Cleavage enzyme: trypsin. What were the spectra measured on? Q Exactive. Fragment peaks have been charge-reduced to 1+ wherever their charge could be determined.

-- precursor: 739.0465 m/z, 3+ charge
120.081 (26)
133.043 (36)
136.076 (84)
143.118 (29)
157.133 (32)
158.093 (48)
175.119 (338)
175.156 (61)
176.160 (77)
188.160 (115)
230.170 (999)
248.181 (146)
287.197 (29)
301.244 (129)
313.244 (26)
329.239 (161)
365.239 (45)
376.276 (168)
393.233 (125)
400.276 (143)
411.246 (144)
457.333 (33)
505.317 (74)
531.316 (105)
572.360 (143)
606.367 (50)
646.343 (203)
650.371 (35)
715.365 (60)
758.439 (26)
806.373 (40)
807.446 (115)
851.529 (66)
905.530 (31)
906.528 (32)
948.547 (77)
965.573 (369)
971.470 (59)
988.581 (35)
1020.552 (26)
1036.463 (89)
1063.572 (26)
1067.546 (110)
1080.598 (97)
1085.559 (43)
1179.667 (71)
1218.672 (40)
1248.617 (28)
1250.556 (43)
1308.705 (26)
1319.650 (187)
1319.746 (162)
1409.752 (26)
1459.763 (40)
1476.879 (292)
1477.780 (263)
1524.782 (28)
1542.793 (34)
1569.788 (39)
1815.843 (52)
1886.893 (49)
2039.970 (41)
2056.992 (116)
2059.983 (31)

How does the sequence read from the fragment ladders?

The precursor ion at m/z 739.0465 carries charge 3+, so its neutral mass is 2214.118 Da.

With water plus a proton (19.018) as the starting point, the y ladder from the C-terminus reads:
y1 175.119: +156.101 = R
y? 851.529: +676.410 = a stretch of undetermined residues
y? 965.573: +114.044 = N
y? 1080.598: +115.025 = D
y? 1179.667: +99.069 = V
y? 1308.705: +129.038 = E
y? 1409.752: +101.047 = T
y? 1569.788: +160.036 = C(+57.02)
y? 1815.843: +246.055 = tentatively D + M, order unknown
y? 1886.893: +71.050 = A
Delta mass, final y ion to intact peptide (MH+): 328.23 = V with the terminal +229.16

b ladder, starting at 1.007 for a proton, read from the N-terminus:
b1 329.239: +328.232 = V with the terminal +229.16
b2 400.276: +71.037 = A
b3 531.316: +131.040 = M
b4 646.343: +115.027 = D
b5 806.373: +160.030 = C(+57.02)
b7 1036.463: +230.090 = tentatively E + T, or M + V, order unknown
b9 1250.556: +214.093 = tentatively D + V, order unknown

Reading, N- to C-terminus: [TMT6plex]-VAMDC[Carbamidomethyl]TEVDN<gap 676.410>R (unresolved stretches are given as masses).

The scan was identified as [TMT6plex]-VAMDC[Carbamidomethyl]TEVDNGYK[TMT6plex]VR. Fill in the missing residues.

676.410: GYK[TMT6plex]V, 676.411 by calculation
Calculated mass 2214.118 Da; observed 2214.118 Da.

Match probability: 99%
Peak annotations:
ion	m/z
y1	175.119
y5	851.529
y6	965.573
y7	1080.598
y8	1179.667
y9	1308.705
y10	1409.752
y11	1569.788
y13	1815.843
y14	1886.893
b1	329.239
b2	400.276
b3	531.316
b4	646.343
b5	806.373
b7	1036.463
b9	1250.556
b13++	971.470
y1-NH3	158.093
y6-NH3	948.547
y7-NH3	1063.572
a1	301.244
imm(C(cam))	133.043
imm(Y)	136.076
tag ion	230.170